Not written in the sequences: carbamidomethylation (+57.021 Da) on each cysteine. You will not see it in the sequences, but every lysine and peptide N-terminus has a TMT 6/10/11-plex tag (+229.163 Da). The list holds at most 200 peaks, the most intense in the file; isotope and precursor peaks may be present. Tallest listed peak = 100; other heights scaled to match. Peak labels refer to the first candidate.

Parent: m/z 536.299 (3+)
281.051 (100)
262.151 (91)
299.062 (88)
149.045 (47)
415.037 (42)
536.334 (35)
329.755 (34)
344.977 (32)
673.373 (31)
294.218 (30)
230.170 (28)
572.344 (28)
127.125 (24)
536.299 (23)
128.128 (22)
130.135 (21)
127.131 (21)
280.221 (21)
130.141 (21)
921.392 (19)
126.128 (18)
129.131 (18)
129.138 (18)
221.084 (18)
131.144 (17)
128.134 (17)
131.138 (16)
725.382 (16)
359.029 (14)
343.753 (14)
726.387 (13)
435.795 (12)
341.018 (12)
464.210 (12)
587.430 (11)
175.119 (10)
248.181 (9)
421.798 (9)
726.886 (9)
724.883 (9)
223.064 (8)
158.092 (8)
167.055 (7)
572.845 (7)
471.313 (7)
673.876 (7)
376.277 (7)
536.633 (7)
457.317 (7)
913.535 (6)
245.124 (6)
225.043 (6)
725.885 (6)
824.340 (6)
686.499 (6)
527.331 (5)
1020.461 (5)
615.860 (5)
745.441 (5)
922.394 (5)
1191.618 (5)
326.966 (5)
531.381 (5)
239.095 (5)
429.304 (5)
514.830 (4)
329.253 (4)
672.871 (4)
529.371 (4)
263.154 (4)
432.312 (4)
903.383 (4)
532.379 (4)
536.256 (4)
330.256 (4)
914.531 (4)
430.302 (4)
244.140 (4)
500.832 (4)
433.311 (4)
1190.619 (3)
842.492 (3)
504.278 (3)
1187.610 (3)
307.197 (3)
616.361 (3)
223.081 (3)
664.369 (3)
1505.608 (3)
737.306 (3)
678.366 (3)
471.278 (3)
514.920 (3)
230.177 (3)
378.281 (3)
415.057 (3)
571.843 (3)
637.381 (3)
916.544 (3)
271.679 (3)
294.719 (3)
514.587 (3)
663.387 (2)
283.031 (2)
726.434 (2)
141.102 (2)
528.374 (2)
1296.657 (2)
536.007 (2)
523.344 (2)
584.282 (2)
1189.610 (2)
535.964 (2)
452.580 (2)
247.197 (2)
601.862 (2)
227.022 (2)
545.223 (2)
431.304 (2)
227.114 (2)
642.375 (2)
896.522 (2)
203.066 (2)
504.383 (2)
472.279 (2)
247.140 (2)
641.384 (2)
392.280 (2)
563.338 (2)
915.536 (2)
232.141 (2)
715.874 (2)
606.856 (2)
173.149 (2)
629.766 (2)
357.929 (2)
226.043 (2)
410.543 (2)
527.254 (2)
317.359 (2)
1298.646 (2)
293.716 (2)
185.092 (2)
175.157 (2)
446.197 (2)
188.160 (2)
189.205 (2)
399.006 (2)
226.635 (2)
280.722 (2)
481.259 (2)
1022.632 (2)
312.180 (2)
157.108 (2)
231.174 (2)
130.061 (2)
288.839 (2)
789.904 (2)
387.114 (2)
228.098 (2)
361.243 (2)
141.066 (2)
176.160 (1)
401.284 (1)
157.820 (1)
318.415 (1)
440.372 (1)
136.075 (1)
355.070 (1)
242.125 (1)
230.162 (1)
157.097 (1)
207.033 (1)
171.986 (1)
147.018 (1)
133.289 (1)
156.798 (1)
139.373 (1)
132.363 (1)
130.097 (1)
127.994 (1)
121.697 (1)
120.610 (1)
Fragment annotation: 175.119 (y1 +R); 262.151 (y2 +S); 464.210 (y4 +SD); 737.306 (y7 +ASD); 824.340 (y8 +S); 921.392 (y9 +P); 1020.461 (y10 +V); 587.430 (b1 +K); 294.218 (b1^2); 686.499 (b2 +V); 343.753 (b2^2); 392.280 (b3^2 +P); 435.795 (b4^2 +S); 471.313 (b5^2 +A); 514.830 (b6^2 +S); 572.344 (b7^2 +D); 615.860 (b8^2 +S); 673.373 (b9^2 +D); 157.108 (y1-H2O); 158.092 (y1-NH3); 244.140 (y2-H2O); 245.124 (y2-NH3); 446.197 (y4-H2O); 903.383 (y9-H2O); 563.338 (b7-H2O^2); 606.856 (b8-H2O^2); 664.369 (b9-H2O^2); 536.299 (precursor^3); 545.223 (PSASDS internal); 230.170 (cleaved tag); 126.128 (tag reporter); 127.125 (tag reporter); 127.131 (tag reporter); 128.128 (tag reporter); 128.134 (tag reporter); 129.131 (tag reporter); 129.138 (tag reporter); 130.135 (tag reporter); 130.141 (tag reporter); 131.138 (tag reporter); 131.144 (tag reporter); 231.174 (cleaved tag isotope); 263.154 (y2 isotope); 294.719 (b1^2 isotope); 536.633 (precursor^3 isotope); 572.845 (b7^2 isotope); 616.361 (b8^2 isotope); 673.876 (b9^2 isotope); 922.394 (y9 isotope)
Candidate: KVPSASDSDSR
Estimated probability: 0.99
Molecular formula: C61[13C]8H117N17[15N]2O24
Matched intensity: 44%
Neutral mass: 1605.875 Da
Residues the ladder does not order: none

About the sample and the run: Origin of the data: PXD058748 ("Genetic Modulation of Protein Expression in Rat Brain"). The sample originates from Rattus norvegicus. The sample: material: whole brain. Cleaved with trypsin. How were the spectra acquired? On Orbitrap Fusion, using HCD.